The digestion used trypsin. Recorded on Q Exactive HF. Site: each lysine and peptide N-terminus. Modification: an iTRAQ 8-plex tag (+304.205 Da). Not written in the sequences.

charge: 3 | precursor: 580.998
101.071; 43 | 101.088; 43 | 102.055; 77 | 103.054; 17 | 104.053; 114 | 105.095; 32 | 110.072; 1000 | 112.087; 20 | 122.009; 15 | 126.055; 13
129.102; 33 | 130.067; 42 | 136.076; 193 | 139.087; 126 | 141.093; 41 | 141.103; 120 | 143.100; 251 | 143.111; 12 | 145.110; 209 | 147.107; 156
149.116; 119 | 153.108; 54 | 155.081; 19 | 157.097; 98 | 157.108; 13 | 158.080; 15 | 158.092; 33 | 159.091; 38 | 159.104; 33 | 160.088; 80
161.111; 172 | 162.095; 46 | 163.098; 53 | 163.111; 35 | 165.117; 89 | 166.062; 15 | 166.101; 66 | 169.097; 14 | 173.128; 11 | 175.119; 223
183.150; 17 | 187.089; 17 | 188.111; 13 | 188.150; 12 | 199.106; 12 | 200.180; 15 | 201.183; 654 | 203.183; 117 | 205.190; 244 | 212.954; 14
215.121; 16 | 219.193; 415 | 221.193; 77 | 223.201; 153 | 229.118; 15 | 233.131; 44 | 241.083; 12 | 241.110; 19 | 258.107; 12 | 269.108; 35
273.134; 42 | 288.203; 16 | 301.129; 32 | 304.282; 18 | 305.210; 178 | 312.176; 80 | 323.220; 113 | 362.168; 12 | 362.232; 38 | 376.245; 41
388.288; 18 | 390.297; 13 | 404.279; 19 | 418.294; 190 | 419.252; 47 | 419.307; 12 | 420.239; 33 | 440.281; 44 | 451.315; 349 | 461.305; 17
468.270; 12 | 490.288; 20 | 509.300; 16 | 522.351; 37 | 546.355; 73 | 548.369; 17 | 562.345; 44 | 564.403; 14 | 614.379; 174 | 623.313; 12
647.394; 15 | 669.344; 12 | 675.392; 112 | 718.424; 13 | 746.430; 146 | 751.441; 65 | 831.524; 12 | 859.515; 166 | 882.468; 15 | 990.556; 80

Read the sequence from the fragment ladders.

Precursor: m/z 580.998; charge: 3+; neutral mass: 1739.972 Da.

Series: y; read from: C-terminus; start: water plus a proton (19.018):
y1 451.315: +432.297 = K(+304.21)
y2 614.379: +163.064 = Y
y3 751.441: +137.062 = H
y4 882.468: +131.027 = M
Spacing between the final y ion and MH+: 858.51 = a gap, left open

The b series goes from the N-terminus, and its starting value is a proton (1.007):
b1 418.294: +417.287 = L/I with the terminal +304.21
b2 546.355: +128.061 = Q
b3 675.392: +129.037 = E
b4 746.430: +71.038 = A
b5 859.515: +113.085 = L/I
b6 990.556: +131.041 = M
Remaining mass between the last b ion and MH+ - H2O: 732.41 = a gap, left open

The matched peptide reads LQEALMHYK and has a calculated mass of 1739.985 Da. Note that the steps do not separate L from I.

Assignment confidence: 0.90
What each peak is: 451.32 is y(1), 614.38 is y(2), 751.44 is y(3), 882.47 is y(4), 418.29 is b(1), 546.36 is b(2), 675.39 is b(3), 746.43 is b(4), 859.52 is b(5), 990.56 is b(6), 390.30 is a(1), 647.39 is a(3), 831.52 is a(5), 101.07 is immonium Q, 102.06 is immonium E, 104.05 is immonium M, 110.07 is immonium H, 136.08 is immonium Y, 305.21 is cleaved tag